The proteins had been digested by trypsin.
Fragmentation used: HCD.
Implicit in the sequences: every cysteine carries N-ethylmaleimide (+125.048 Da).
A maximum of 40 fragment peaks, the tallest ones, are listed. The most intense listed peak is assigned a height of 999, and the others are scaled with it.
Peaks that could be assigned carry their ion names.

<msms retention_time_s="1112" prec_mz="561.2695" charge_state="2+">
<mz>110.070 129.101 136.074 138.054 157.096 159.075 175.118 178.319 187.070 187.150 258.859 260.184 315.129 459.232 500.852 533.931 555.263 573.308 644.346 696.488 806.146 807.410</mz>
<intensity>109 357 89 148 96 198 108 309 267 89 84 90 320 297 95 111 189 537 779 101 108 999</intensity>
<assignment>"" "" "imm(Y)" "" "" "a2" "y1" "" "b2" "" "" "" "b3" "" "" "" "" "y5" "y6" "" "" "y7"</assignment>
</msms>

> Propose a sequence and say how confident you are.
  DAQYAGNVQR	confident, 99%

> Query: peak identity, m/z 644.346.
The ion observed at m/z 644.346 is y6. It represents the last 6 residues (AGNVQR), charge 1+.

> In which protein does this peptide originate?
Major facilitator superfamily domain-containing protein (AAT19DRAFT_11249, A0A2S9ZXL2, Rhodotorula toruloides), residues 11 to 20 (not unique: other genes encoding it, 1).

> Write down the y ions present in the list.
y1, y5, y6 and y7.

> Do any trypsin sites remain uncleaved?
The peptide contains none.